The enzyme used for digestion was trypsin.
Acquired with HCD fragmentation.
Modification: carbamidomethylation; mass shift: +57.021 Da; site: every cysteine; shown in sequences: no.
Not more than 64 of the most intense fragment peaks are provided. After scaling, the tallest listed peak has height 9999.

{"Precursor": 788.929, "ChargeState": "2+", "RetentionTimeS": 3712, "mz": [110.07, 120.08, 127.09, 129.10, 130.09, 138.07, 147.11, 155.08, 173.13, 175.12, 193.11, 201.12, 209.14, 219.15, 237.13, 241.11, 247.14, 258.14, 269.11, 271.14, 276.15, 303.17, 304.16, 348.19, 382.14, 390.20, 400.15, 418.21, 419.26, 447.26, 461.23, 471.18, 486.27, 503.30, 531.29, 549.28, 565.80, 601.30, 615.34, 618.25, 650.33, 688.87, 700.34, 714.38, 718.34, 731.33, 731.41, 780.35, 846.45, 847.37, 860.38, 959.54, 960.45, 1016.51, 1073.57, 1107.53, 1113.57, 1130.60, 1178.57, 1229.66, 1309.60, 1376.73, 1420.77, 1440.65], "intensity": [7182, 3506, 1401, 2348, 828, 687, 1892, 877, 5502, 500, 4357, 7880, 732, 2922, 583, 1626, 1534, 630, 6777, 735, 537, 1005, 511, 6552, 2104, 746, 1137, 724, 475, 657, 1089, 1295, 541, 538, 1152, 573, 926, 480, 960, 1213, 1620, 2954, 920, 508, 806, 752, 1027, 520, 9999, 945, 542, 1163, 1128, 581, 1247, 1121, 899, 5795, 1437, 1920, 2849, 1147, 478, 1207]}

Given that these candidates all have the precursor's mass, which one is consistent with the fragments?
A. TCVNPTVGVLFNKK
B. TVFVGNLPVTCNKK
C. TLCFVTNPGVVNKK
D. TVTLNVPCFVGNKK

Answer: B
Number of matched b and y ions: 1 for A, 16 for B, 1 for C and 4 for D.

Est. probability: 0.99
Fragment annotation:
120.08 → immonium F
129.10 → y1-H2O
130.09 → y1-NH3
147.11 → y1
173.13 → a2
201.12 → b2
219.15 → internal VF-CO
247.14 → internal VF
271.14 → internal VGN
304.16 → internal FVG
348.19 → b3
418.21 → internal FVGN
419.26 → a4
447.26 → b4
486.27 → b5-H2O
549.28 → y4
565.80 → y10(2+)
601.30 → b6-NH3
615.34 → y11(2+)
650.33 → y5
688.87 → y12(2+)
700.34 → internal PVTCNK
714.38 → b7-NH3
731.41 → b7
846.45 → y7
959.54 → y8
1073.57 → y9
1113.57 → y10-NH3
1130.60 → y10
1229.66 → y11
1376.73 → y12
Probable co-eluting peptide: HMMAFIEQEANEK [z=2] - b2 269.11, y2 276.15, y3 390.20, b3 400.15, y4 461.23, b4 471.18, b5 618.25, y6 718.34, b6 731.33, y7 847.37, b7 860.38, y8 960.45, y9 1107.53, y10 1178.57, y11 1309.60, y12 1440.65